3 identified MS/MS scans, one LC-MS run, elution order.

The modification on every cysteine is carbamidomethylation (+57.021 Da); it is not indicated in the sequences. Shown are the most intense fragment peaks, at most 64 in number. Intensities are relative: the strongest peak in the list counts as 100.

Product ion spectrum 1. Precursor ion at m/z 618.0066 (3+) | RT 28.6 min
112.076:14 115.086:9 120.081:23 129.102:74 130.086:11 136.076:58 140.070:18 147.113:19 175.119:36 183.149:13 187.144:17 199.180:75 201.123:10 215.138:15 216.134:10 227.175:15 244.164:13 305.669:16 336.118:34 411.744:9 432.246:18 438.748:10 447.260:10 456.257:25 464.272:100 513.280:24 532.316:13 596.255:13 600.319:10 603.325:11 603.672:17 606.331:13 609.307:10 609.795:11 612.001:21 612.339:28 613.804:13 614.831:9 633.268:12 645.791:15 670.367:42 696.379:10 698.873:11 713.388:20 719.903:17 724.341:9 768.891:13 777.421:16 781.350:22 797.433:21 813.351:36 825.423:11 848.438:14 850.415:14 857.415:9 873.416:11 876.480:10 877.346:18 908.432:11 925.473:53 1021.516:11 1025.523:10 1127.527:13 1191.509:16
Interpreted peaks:
* 115.086 = a(2)+
* 175.119 = y(1)+
* 305.669 = b(6)++
* 456.257 = y(4)+
* 464.272 = y(8)++
* 513.280 = b(5)+
* 612.001 = p-H2O+++
* 612.339 = p-H2O+++ M+1
* 670.367 = y(12)++
* 696.379 = y(6)-NH3+
* 698.873 = b(13)++
* 719.903 = y(13)++
* 777.421 = y(14)++
* 797.433 = y(7)-NH3+
* 925.473 = b(9)+
Potential peptides:
* AARDVPLSDLTTRPSPR - 90%

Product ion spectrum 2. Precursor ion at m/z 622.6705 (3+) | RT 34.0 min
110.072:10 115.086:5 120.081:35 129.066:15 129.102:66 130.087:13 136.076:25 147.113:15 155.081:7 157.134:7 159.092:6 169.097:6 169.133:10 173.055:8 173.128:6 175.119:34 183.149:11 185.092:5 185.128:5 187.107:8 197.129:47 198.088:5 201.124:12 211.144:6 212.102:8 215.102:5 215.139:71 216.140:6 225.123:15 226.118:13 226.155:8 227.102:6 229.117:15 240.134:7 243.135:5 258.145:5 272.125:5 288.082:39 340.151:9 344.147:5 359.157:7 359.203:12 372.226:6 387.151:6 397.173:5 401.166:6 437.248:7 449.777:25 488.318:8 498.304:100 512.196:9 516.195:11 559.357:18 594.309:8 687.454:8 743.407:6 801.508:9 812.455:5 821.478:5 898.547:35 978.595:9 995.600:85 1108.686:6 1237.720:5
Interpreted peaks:
* 173.055 = int. DG
* 173.128 = int. TV-CO
* 175.119 = y(1)+
* 183.149 = int. IP-CO
* 187.107 = int. DV-CO
* 201.124 = int. TV
* 211.144 = int. IP
* 212.102 = int. PN
* 215.102 = int. DV
* 215.139 = a(2)+
* 216.140 = a(2)+ M+1
* 225.123 = b(2)-H2O+
* 229.117 = int. ID
* 243.135 = b(2)+
* 272.125 = int. GDV
* 288.082 = int. DGD
* 340.151 = b(3)-H2O+
* 344.147 = int. DVE
* 387.151 = int. DGDV
* 397.173 = b(4)-H2O+
* 401.166 = int. IDGD
* 437.248 = int. PPNK
* 449.777 = y(8)++
* 488.318 = y(4)+
* 498.304 = y(9)++
* 512.196 = b(5)-H2O+
* 559.357 = y(5)+
* 687.454 = y(6)+
* 898.547 = y(8)+
* 995.600 = y(9)+
* 1108.686 = y(10)+
* 1237.720 = y(11)+
Potential peptides:
* EIDGDVEIPPNKATVLR - 99%

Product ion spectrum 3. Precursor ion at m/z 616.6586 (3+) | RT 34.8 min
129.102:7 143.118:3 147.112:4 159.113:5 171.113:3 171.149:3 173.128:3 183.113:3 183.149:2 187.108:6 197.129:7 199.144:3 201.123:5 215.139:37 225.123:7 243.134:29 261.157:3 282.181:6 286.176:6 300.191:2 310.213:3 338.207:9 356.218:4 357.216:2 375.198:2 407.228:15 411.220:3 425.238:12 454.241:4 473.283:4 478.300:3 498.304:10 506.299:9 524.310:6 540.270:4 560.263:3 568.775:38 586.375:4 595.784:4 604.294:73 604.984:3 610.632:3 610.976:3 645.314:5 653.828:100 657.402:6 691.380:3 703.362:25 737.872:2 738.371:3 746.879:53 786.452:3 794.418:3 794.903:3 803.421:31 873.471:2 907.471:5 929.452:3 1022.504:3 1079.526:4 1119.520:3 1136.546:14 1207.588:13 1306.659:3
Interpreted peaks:
* 129.102 = y(1)-H2O+
* 143.118 = int. VA-CO
* 147.112 = y(1)+
* 159.113 = int. SV-CO
* 171.113 = int. VA
* 171.149 = int. VV-CO
* 173.128 = int. LS-CO
* 183.113 = int. LS-H2O
* 187.108 = int. SV
* 199.144 = int. VV
* 201.123 = int. LS
* 215.139 = a(2)+
* 225.123 = b(2)-H2O+
* 243.134 = b(2)+
* 261.157 = y(2)+
* 282.181 = int. LSV-H2O
* 286.176 = int. SVV
* 300.191 = int. LSV
* 338.207 = b(3)-H2O+
* 356.218 = b(3)+
* 357.216 = int. SVVA
* 375.198 = y(3)+
* 425.238 = b(4)-H2O+
* 454.241 = y(7)++
* 524.310 = b(5)-H2O+
* 540.270 = y(9)++
* 560.263 = y(10)-NH3++
* 568.775 = y(10)++
* 595.784 = y(11)-NH3++
* 604.294 = y(11)++
* 645.314 = y(12)-NH3++
* 653.828 = y(12)++
* 703.362 = y(13)++
* 737.872 = y(14)-H2O++
* 738.371 = y(14)-NH3++
* 746.879 = y(14)++
* 794.418 = b(15)++
* 794.903 = y(15)-NH3++
* 803.421 = y(15)++
* 907.471 = y(7)+
* 1022.504 = y(8)+
* 1079.526 = y(9)+
* 1119.520 = y(10)-NH3+
* 1136.546 = y(10)+
* 1207.588 = y(11)+
* 1306.659 = y(12)+
Potential peptides:
* ELLSVVAGGDNYRVNNK - 99%

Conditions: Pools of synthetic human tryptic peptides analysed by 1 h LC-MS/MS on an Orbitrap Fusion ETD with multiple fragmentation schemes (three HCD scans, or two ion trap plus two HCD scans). The peptide ions were fragmented by HCD. Origin: chemical peptide synthesis.